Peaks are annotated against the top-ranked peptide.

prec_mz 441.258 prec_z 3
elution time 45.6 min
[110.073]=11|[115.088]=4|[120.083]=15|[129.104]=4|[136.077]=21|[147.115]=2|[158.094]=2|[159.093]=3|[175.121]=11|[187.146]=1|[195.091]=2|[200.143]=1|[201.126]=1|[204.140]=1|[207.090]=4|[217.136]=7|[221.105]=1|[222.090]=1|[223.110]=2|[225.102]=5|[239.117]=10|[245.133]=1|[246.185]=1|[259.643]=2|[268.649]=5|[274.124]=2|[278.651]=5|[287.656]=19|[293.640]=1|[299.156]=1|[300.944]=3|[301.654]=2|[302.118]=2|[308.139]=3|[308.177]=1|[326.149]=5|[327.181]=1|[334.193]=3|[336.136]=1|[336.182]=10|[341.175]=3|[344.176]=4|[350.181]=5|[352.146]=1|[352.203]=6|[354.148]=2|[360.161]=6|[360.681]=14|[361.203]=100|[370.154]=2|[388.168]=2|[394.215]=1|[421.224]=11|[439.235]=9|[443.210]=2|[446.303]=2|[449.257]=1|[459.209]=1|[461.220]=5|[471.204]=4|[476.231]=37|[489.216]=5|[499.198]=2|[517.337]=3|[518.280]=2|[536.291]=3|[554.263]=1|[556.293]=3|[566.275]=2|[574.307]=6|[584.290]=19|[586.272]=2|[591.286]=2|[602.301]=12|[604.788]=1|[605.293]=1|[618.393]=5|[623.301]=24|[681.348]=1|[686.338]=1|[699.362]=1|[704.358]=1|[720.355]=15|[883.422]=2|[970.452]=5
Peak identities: 120.08 -> immonium F, 618.39 -> y6, 344.18 -> b6-NH3²⁺, 129.10 -> y1-H2O, 517.34 -> y5, 591.29 -> b5, 446.30 -> y4, 223.11 -> b4-NH3²⁺, 147.12 -> y1, 246.19 -> y2, 200.14 -> b2
Candidate: AKFN[+0.9840]EITASLVK [0.65]; or anything else [0.35]
Neutral mass: 1320.752 Da

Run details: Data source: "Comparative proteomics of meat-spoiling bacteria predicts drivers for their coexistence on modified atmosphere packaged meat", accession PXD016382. Cleaved with trypsin. Acquisition: HCD on Q Exactive HF-X.